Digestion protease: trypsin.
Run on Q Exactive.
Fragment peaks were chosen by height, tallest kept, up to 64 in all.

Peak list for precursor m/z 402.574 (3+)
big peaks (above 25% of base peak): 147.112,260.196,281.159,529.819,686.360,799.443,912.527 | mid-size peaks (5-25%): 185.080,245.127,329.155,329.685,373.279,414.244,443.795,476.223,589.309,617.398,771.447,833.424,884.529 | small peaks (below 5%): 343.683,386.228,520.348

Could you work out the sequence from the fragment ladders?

A neutral mass of 1204.700 Da follows from the precursor at m/z 402.574 with charge 3+.

y ladder from the C-terminus, baseline water + proton = 19.018:
y1 147.112: +128.094 = K
y2 260.196: +113.084 = L/I
y3 373.279: +113.083 = L/I
y4 520.348: +147.069 = F
y5 617.398: +97.050 = P
Last y ion to whole peptide (MH+): 588.31 = an unassigned stretch

b series read N-terminus first; origin at a proton (1.007):
b ion 476.223: +475.216 = an unassigned stretch
b ion 589.309: +113.086 = L/I
b ion 686.360: +97.051 = P
b ion 833.424: +147.064 = F
MH+ - H2O - last b ion: 354.27 = an unassigned stretch

From these steps alone: [475.216]LPFLLK. Any L could be I.

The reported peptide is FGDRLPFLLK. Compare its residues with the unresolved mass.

475.216 = FGDR (calculated 475.218)
The whole peptide comes to 1204.697 Da, against 1204.700 measured.

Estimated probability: 99%
Fragment annotation:
- y1, 147.112
- y2, 260.196
- y3, 373.279
- y4, 520.348
- y5, 617.398
- y7²⁺, 443.795
- y9²⁺, 529.819
- b4, 476.223
- b5, 589.309
- b6, 686.360
- b6²⁺, 343.683
- b7, 833.424
- int PF, 245.127
- int GDR, 329.155